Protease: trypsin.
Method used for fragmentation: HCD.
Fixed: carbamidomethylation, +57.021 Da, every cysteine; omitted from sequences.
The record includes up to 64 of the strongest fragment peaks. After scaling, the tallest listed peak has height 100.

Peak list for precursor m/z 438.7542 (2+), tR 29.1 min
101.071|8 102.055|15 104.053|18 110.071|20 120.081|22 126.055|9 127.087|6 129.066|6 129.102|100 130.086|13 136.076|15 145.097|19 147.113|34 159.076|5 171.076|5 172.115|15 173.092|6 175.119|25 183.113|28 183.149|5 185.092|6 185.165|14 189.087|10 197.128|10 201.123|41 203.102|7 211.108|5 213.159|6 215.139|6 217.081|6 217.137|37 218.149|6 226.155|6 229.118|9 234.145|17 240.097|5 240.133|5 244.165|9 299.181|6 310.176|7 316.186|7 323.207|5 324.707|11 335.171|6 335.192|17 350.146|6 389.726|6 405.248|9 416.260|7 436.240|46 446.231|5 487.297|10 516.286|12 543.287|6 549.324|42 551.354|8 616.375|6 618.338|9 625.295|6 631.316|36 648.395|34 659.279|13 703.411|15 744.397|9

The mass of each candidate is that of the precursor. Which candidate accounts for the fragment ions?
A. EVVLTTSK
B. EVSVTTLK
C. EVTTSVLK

It is A, EVVLTTSK. b and y ions that find a matching peak: 7 for A, 3 for B and 3 for C.

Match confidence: 99%
Labelled peaks:
mz,ion
147.113,y1
234.145,y2
335.192,y3
436.240,y4
549.324,y5
648.395,y6
229.118,b2
129.102,y1-18
130.086,y1-17
316.186,y6-17^2+
211.108,b2-18
310.176,b3-18
102.055,a1
201.123,a2